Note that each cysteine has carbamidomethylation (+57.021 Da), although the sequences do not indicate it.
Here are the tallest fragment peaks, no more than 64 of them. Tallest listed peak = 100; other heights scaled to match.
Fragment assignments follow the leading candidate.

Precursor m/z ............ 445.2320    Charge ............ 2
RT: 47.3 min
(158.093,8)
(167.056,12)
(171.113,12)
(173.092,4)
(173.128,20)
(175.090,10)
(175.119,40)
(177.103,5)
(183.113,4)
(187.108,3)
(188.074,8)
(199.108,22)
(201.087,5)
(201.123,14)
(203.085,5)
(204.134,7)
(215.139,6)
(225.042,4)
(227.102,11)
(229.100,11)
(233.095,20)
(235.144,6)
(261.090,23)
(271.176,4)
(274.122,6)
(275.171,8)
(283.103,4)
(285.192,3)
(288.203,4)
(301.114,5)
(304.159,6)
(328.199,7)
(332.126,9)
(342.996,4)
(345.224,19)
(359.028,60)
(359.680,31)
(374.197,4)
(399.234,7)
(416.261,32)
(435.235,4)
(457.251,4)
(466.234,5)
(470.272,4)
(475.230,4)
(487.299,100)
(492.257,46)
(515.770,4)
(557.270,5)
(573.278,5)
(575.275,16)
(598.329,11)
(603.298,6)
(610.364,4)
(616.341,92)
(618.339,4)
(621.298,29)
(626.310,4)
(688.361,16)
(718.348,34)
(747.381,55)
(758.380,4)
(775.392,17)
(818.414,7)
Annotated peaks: y1 175.119 | y2 288.203 | y3 345.224 | y4 416.261 | y5 487.299 | y6 616.341 | y7 747.381 | y7(2+) 374.197 | y8 818.414 | b3 274.122 | y1-NH3 158.093 | y2-NH3 271.176 | y3-NH3 328.199 | y4-NH3 399.234 | y5-NH3 470.272 | y6-H2O 598.329 | int GI 171.113 | int EA-CO 173.092 | int AM-CO 175.090 | int EA 201.087 | int AM 203.085 | int ME-CO 233.095 | int ME 261.090 | int AME 332.126
Proposed peptide: AAMEAAGIR
Estimated probability: 0.99
Not ruled out: none close
Theoretical neutral mass: 888.4487 Da; Error: +0.8 ppm; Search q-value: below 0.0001; Order not shown by the fragments: none
Probable second peptide in the scan: LSLEGNAGK [z=2] - b2 201.123 | y2 204.134 | y3 275.171 | y6 575.275 | y7 688.361 | y8 775.392

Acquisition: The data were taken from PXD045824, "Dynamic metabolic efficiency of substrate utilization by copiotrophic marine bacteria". Organisms in this study: Alteromonas macleodii and Ruegeria pomeroyi DSS-3. The sample: strain: DSS-3; material: cells; medium: acetate. Digest: trypsin. The peptides were measured on Orbitrap Fusion.